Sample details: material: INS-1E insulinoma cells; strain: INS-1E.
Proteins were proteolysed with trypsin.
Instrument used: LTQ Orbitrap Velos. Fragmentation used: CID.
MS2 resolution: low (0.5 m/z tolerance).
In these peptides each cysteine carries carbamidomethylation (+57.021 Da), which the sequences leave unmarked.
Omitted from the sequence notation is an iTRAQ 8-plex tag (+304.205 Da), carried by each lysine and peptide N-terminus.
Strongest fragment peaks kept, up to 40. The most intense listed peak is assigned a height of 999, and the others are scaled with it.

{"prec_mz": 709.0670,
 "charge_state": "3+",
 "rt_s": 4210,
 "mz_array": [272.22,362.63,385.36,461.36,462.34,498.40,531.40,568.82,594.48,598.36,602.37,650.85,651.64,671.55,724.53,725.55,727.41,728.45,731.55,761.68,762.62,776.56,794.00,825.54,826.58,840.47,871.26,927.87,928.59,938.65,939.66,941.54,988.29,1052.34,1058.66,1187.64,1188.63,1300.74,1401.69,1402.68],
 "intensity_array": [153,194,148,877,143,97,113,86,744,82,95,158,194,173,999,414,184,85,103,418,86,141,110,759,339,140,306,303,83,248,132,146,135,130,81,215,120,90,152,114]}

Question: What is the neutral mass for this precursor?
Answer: The expression (m/z − 1.00728) × 3 evaluates to 2124.179 Da.

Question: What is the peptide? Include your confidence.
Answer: GVPLSGDQEITPELLPR (almost certain)

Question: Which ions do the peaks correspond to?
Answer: 272.22 (y_2), 385.36 (y_3), 498.40 (y_4), 724.53 (y_6), 825.54 (y_7), 938.65 (y_8), 598.36 (y_10^2), 461.36 (b_2), 671.55 (b_4), 1058.66 (b_8), 1187.64 (b_9), 594.48 (b_9^2), 1300.74 (b_10), 650.85 (b_10^2), 1401.69 (b_11), 871.26 (b_14^2), 927.87 (b_15^2), 462.34 (b_2 13C), 725.55 (y_6 13C), 826.58 (y_7 13C), 939.66 (y_8 13C), 1188.63 (b_9 13C), 1402.68 (b_11 13C)